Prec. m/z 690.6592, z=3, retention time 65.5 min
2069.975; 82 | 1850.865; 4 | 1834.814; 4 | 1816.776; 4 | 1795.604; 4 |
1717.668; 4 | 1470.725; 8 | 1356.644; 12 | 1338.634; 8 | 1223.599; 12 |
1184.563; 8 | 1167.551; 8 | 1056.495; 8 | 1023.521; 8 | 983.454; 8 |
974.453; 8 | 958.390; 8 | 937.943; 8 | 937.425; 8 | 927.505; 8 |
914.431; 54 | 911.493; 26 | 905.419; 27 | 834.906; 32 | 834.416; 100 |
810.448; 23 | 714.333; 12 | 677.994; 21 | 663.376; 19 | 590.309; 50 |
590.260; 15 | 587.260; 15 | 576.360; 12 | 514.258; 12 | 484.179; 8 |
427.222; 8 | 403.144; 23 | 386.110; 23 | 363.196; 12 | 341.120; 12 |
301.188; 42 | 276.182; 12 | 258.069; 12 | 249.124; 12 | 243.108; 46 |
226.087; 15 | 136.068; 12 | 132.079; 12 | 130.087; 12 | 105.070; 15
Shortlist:
1. NQC(cam)PTIDGGSETFSFKPGK: 0.90
Modified residues: carbamidomethylation on C3; Chemical formula: C89H136N24O31S; Precursor mass error: +1.6 ppm; Share of listed intensity explained: 52%; Bonds covered: 8 of 18; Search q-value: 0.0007; Order taken from the database: N1-Q2, P4-I6, D7-E11, F15-K16, P17-K19
Interpreted peaks: 130.087 y1-NH3, 243.108 b2, 249.124 int(TF), 301.188 y3, 386.110 b3-NH3, 403.144 b3, 576.360 y5, 663.376 y6, 714.333 b6, 810.448 y7, 834.416 y16^2, 905.419 y17-H2O^2, 911.493 y8, 914.431 y17^2, 1023.521 y9-NH3, 1167.551 y11-NH3, 1223.599 y12-H2O, 1338.634 y13-H2O, 1356.644 y13

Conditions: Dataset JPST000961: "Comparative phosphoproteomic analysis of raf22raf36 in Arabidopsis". The sample analysed here came from Arabidopsis thaliana. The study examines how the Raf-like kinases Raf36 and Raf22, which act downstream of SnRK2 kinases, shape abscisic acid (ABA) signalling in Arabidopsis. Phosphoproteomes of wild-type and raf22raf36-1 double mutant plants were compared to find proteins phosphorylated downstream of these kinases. Proteins were subjected to digestion with trypsin. These spectra were measured on TripleTOF 5600.